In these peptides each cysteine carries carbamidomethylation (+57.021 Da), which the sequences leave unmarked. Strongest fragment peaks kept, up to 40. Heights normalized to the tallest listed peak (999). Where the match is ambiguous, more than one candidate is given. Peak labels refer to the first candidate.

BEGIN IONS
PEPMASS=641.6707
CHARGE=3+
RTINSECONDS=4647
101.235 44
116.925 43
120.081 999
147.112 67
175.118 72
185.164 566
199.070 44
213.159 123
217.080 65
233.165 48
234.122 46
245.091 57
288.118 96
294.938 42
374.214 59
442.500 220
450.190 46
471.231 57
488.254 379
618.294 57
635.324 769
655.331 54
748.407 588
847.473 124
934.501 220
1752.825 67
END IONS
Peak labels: 120.081 (imm. F); 175.118 (y1); 185.164 (a2); 199.070 (int DT-H2O); 213.159 (b2); 217.080 (int DT); 288.118 (int DTA); 374.214 (y3); 471.231 (y4-NH3); 488.254 (y4); 618.294 (y5-NH3); 635.324 (y5); 748.407 (y6); 847.473 (y7); 934.501 (y8)
First choice: LVDTADLNFSVLFNQAR (0.99)
Mods: none
Intensity explained: 85%
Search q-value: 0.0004
Neutral mass: 1921.990 Da
Residues the ladder does not order: L1-V2, D3-F9, Q15-A16

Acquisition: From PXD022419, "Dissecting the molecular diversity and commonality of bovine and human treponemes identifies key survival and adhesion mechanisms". The sample: material: cell pellet. Digest: trypsin. What were the spectra measured on? Q Exactive.